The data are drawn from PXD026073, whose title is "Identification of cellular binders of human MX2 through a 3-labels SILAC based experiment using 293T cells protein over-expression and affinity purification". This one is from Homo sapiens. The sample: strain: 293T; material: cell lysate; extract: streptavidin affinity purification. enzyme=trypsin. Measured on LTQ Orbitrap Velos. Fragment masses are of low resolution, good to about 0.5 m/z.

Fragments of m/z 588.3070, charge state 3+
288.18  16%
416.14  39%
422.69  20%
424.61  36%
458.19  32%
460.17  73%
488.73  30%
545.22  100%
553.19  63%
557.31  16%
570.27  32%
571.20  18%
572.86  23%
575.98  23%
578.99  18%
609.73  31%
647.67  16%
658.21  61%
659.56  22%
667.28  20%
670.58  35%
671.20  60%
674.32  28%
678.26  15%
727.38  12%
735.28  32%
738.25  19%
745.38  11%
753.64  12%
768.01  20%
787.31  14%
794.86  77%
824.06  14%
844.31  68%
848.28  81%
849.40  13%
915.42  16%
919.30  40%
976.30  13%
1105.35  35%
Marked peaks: y2 288.18, y6 787.31, y7 844.31, y7^2 422.69, y9 1105.35, y9^2 553.19, b6 658.21, b8 919.30, b8^2 460.17, b9 976.30, b9^2 488.73, b10^2 545.22, b13^2 738.25, b14^2 794.86, y10-18^2 572.86, y5 or b12^2 674.32
Proposed peptide: IKKAC(cam)GNFGIPC(cam)ELR
Chance of being right: 90%
PTMs: carbamidomethylation on C5 and carbamidomethylation on C12
Theoretical neutral mass: 1761.9018 Da
Mass error: -1.5 ppm
Intensity explained: 52%
Stretches of unproven order: I1-G6, N7-F8, P11-E13